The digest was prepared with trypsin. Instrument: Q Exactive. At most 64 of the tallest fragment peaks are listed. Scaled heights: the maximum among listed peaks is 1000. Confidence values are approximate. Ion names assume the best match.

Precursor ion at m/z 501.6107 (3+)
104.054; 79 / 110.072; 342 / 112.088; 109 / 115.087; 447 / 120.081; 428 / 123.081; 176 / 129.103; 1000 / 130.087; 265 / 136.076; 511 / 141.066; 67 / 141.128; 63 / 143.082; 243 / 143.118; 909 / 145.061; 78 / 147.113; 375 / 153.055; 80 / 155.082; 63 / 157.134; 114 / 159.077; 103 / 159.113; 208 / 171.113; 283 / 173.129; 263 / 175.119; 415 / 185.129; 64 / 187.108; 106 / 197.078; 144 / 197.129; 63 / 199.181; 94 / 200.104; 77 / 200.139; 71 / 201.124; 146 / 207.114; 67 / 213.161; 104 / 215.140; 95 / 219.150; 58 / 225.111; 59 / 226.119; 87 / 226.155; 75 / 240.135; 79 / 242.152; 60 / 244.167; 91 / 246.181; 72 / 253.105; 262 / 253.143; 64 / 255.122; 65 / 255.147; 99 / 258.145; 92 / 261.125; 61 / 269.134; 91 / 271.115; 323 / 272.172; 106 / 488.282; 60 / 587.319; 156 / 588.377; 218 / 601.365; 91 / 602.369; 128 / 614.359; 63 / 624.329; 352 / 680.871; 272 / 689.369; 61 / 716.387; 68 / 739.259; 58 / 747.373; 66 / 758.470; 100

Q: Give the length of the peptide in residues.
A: 13 residues in total.

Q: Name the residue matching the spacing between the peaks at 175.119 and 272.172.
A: Measured gap 97.053 versus residue mass 97.053: a match to proline (P).

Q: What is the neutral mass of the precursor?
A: 1501.810 Da, obtained as 3 × (m/z − 1.00728).

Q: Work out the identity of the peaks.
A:
ion	m/z
y(1)	175.119
y(2)	272.172
y(5)	614.359
y(10)²⁺	624.329
y(11)²⁺	680.871
y(12)²⁺	716.387
b(2)	143.082
y(2)-NH3	255.147
a(2)	115.087
int ALG	242.152
Imm-R-NH3	112.088
Imm-Y	136.076

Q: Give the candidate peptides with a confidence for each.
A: AALGERYQITQPR
Estimated confidence: firm, 99%

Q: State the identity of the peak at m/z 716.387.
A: mz=716.387; ion=y(12)²⁺; description=the last 12 residues (ALGERYQITQPR), charge 2+